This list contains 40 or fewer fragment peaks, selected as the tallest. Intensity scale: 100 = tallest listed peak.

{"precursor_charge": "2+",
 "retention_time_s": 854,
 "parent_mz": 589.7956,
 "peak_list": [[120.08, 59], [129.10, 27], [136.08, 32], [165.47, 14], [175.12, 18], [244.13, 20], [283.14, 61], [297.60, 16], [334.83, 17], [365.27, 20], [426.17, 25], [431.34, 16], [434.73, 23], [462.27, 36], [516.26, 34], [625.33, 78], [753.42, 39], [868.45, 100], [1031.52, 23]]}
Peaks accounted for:
- 120.08: F immonium
- 136.08: Y immonium
- 175.12: y1
- 244.13: int(DK)
- 283.14: a2
- 426.17: b3
- 434.73: y7++
- 462.27: y4
- 516.26: y8++
- 625.33: y5
- 753.42: y6
- 868.45: y7
- 1031.52: y8
Possible identities: {"FYDKYVSTR": 0.99}
Molecular formula: C55H79N13O16; Theoretical neutral mass: 1177.5768 Da; Error: -0.1 ppm; Share of listed intensity explained: 84%; Backbone bonds with an ion: 6 of 8; Protein match: Trimethylamine methyltransferase (CPZ25_013865, A0A4P9C9U6); Organism: Eubacterium maltosivorans; Precursor neutral mass: 1177.577 Da

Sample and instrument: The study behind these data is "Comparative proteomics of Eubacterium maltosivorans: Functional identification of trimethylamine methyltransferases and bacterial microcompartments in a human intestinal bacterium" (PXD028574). The sample analysed here came from Eubacterium maltosivorans. Eubacterium maltosivorans, a human gut bacterium, was grown on different quaternary amines (carnitine, choline, betaine) and a further condition to identify proteins such as trimethylamine methyltransferases and bacterial microcompartment proteins involved in their degradation. Each condition was done in two biological replicates and analysed by shotgun proteomics. Conditions of this sample: material: cells; medium: basal medium with 2.5 g/L peptone and 2.5 g/L yeast extract; treatment: betaine; dose: 20 mM; time: late exponential phase. The peptides result from digestion with trypsin. The instrument in this experiment was Orbitrap Exploris 480; ions were fragmented by HCD.